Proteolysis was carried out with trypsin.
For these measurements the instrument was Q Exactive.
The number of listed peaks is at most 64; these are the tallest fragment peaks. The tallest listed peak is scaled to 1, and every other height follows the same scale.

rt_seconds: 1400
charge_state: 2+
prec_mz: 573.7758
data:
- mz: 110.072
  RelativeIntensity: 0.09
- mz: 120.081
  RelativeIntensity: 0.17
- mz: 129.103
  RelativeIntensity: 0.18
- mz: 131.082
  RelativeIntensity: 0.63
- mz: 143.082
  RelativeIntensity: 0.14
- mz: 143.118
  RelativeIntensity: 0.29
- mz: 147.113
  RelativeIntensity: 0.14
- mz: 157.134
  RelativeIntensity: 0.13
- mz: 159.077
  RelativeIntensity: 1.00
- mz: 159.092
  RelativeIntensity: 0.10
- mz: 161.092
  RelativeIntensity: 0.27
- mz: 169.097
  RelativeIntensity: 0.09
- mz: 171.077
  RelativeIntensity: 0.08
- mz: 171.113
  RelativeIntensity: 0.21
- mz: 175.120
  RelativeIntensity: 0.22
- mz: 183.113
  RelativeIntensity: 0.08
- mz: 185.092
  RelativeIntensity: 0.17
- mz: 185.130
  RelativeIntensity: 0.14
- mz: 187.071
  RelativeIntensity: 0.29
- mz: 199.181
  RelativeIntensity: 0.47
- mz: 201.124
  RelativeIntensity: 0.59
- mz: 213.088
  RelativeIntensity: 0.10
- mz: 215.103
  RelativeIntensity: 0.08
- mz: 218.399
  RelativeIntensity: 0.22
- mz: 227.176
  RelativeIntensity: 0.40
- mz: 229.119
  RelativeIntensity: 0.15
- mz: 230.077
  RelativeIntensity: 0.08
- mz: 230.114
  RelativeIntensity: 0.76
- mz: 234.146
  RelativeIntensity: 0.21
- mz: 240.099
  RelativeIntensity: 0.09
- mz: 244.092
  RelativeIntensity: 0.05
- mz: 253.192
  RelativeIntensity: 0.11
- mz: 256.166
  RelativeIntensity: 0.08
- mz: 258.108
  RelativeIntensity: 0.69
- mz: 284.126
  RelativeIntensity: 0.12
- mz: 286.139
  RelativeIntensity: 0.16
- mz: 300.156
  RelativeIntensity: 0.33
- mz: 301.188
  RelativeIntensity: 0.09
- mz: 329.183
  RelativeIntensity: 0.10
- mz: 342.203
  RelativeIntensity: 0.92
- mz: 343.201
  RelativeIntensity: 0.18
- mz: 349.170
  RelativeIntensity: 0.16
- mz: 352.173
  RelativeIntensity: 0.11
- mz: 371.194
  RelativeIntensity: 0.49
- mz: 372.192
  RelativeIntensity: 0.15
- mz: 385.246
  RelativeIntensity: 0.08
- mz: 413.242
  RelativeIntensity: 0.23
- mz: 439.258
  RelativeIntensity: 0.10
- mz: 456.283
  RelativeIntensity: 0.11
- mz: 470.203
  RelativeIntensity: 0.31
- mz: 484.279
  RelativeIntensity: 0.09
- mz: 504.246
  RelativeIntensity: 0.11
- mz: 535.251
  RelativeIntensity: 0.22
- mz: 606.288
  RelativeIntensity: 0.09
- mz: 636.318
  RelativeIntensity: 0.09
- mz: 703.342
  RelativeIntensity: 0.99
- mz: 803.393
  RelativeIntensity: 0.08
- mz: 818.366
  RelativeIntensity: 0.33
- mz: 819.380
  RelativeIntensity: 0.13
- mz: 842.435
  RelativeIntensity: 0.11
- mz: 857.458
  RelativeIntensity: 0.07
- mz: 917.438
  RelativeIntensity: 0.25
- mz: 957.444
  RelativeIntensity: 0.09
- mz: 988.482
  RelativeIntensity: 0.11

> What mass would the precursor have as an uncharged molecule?
1145.537 Da, obtained as 2 × (m/z − 1.00728).

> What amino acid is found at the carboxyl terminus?
Lysine, written K.

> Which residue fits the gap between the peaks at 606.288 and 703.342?
The gap amounts to 97.054; the matching residue is proline (P) at residue mass 97.053.

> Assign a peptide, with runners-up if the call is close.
{"SAAVDPAWDSK": "99%"}

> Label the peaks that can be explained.
y1 +K at 147.11, y2 +S at 234.15, y3 +D at 349.17, y4 +W at 535.25, y5 +A at 606.29, y6 +P at 703.34, y6 2+ at 352.17, y7 +D at 818.37, y8 +V at 917.44, y9 +A at 988.48, b2 +SA at 159.08, b3 +A at 230.11, b4 +V at 329.18, y1-H2O at 129.10, a2 at 131.08, a4 at 301.19, internal DPA at 284.13, internal AVD at 286.14, internal DPAW at 470.20, imm W at 159.09

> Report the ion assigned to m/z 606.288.
The m/z 606.288 peak is y5, meaning the last 5 residues (AWDSK), charge 1+.

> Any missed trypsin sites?
Missed cleavages: none.